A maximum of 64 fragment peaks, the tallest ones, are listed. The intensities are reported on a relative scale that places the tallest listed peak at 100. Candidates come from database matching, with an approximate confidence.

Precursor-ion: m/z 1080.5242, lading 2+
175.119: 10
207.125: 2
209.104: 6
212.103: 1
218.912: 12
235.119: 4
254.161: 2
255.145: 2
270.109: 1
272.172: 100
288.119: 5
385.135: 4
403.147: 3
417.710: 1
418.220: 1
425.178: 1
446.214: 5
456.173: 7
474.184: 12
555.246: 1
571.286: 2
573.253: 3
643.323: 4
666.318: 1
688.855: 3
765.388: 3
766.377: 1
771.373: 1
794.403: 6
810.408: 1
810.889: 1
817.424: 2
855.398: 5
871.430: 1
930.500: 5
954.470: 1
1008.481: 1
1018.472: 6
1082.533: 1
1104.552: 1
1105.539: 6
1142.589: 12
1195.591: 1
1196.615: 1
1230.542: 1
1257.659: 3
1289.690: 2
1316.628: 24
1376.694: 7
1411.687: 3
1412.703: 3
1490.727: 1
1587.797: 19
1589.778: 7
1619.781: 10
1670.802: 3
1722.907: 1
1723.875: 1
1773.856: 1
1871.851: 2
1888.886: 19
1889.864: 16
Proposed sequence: DASEAVPNPHPDLFVSPDPR [confident]
Monoisotopic mass: 2159.0283 Da
Error: +2.5 ppm
Matched intensity: 68%
Backbone bonds with an ion: 12 of 19
Source protein: GH14121p (Dmel\CG8043, Q9VHN4)
Protein positions: 150-169
Species: Drosophila melanogaster
Order not fixed by the main ion series: D1-E4, P9-H10, P11-D12, F14-V15, S16-P17
Annotated peaks: y1 175.119; int. PH-CO 207.125; int. PN 212.103; int. PH 235.119; y2-H2O 254.161; y2-NH3 255.145; int. ASE-H2O 270.109; y2 272.172; int. ASE 288.119; b4-H2O 385.135; b4 403.147; int. PNPH 446.214; b5-H2O 456.173; b5 474.184; b6-H2O 555.246; y5 571.286; b6 573.253; y12++ 688.855; y14++ 794.403; y7 817.424; y8 930.500; b10 1018.472; y10 1142.589; b12 1230.542; y12 1376.694; y13 1490.727; y14 1587.797; b15 1589.778; b17 1773.856; b18-NH3 1871.851; b18 1888.886

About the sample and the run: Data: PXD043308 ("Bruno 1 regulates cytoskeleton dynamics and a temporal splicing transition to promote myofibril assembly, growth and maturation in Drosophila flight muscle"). Organism(s): Drosophila melanogaster. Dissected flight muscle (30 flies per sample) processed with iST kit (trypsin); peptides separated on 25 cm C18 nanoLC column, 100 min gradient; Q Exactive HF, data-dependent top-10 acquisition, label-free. Experimental condition: material: flight muscle. The proteins were cleaved with trypsin. Instrument and fragmentation method: Q Exactive HF, HCD.